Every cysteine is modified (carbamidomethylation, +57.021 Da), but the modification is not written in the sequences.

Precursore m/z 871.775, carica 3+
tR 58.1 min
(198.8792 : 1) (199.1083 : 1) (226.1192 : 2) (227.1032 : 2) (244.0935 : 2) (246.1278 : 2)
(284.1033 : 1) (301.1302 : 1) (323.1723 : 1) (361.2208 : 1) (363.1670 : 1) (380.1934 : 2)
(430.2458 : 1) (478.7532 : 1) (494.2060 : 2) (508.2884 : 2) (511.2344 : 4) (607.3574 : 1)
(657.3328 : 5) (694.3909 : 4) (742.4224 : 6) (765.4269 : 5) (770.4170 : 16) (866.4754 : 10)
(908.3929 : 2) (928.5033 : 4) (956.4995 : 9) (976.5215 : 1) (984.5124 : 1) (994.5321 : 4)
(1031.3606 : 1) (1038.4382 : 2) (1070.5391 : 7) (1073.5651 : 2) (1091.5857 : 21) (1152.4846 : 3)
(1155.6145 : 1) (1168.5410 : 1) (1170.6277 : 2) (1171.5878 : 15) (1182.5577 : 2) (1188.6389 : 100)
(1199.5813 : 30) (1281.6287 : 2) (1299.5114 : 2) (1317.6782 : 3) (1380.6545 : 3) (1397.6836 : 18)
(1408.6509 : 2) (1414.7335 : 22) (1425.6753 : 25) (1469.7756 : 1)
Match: RGEVSGALWNEPEPPQTASVFSVR
Match confidence: 99%
Also possible: nothing close
Formula: C115H177N33O37
Observed mass: 2612.303 Da
Peak annotations: 199.1083 (internal-EP-CO) | 226.1192 (internal-PQ) | 227.1032 (internal-EP) | 244.0935 (internal-NE) | 301.1302 (internal-WN) | 323.1723 (internal-PPQ) | 361.2208 (y3) | 478.7532 (b9^2) | 508.2884 (y4) | 607.3574 (y5) | 657.3328 (b7) | 694.3909 (y6) | 742.4224 (a8) | 765.4269 (y7) | 770.4170 (b8) | 866.4754 (y8) | 928.5033 (a9) | 956.4995 (b9) | 976.5215 (y9-H2O) | 994.5321 (y9) | 1070.5391 (b10) | 1091.5857 (y10) | 1170.6277 (y11-H2O) | 1171.5878 (a11) | 1182.5577 (b11-NH3) | 1188.6389 (y11) | 1199.5813 (b11) | 1317.6782 (y12) | 1397.6836 (a13) | 1408.6509 (b13-NH3) | 1414.7335 (y13) | 1425.6753 (b13)

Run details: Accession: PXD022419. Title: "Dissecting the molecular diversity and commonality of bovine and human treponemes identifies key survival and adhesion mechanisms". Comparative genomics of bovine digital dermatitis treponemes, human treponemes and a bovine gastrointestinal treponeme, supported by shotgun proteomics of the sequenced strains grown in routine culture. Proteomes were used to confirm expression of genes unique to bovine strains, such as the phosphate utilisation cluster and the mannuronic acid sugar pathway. Sample conditions: organism: Treponema phagedenis; material: cell pellet. The protease used was trypsin. Measurements were performed with Q Exactive as the instrument.